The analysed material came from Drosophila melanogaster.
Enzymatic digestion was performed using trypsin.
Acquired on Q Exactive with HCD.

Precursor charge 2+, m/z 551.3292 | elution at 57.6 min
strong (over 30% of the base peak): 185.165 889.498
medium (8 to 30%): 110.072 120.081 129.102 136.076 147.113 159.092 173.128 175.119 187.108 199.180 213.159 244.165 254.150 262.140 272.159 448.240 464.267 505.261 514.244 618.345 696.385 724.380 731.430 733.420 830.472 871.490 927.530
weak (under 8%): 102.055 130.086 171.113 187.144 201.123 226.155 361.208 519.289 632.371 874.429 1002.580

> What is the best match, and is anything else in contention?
{"VIGTLLGSVDK": "99%"}

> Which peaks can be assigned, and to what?
129.102 = y1-H2O; 130.086 = y1-NH3; 147.113 = y1; 171.113 = int. IG; 185.165 = a2; 187.108 = int. SV; 213.159 = b2; 254.150 = int. IGT-H2O; 262.140 = y2; 272.159 = int. IGT; 361.208 = y3; 448.240 = y4; 505.261 = y5; 618.345 = y6; 731.430 = y7; 871.490 = y9-H2O; 889.498 = y9; 1002.580 = y10

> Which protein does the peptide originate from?
Eukaryotic translation initiation factor 3 subunit F-1 (eIF3f1, Q9VN50), residues 32 to 42.

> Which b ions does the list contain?
b2.

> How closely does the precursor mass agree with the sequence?
The theoretical value, m/z 551.3293, yields a relative error of -0.3 ppm.

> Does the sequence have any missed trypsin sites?
Count: 0.